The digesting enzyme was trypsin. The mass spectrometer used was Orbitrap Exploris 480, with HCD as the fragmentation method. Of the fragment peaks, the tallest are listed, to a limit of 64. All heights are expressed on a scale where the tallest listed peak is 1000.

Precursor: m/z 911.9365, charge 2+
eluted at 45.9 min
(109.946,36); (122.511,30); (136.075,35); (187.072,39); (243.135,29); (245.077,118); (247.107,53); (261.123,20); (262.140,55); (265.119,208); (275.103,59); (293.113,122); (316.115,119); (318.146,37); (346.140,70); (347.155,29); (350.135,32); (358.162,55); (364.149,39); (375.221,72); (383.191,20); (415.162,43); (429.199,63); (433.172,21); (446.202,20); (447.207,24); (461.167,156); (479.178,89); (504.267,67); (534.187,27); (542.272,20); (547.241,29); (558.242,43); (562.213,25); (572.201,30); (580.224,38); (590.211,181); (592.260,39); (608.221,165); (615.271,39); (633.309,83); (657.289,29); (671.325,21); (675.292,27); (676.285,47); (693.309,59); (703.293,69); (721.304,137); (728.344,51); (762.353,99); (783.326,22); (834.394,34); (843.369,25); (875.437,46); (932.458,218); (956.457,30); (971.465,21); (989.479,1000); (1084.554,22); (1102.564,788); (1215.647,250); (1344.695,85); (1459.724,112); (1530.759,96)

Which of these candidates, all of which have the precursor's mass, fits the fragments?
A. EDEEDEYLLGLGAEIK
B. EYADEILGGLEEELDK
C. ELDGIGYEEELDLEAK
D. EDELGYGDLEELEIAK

Answer: B
How many b and y ions does each candidate match? 1 for A, 19 for B, 2 for C and 1 for D.

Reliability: confident
Annotated peaks: y2 +DK 262.140; y3 +L 375.221; y4 +E 504.267; y5 +E 633.309; y6 +E 762.353; y7 +L 875.437; y8 +G 932.458; y9 +G 989.479; y10 +L 1102.564; y11 +I 1215.647; y12 +E 1344.695; y13 +D 1459.724; y14 +A 1530.759; b2 +EY 293.113; b3 +A 364.149; b4 +D 479.178; b5 +E 608.221; b6 +I 721.304; b7 +L 834.394; y9-H2O 971.465; y10-H2O 1084.554; b2-H2O 275.103; b3-H2O 346.140; b4-H2O 461.167; b5-H2O 590.211; b6-H2O 703.293; a2 265.119; a5 580.224; a6 693.309; internal AD 187.072; internal EI 243.135; internal DE 245.077; internal ADE 316.115; internal YAD 350.135; internal DEI 358.162; internal ADEI 429.199; imm. Y 136.075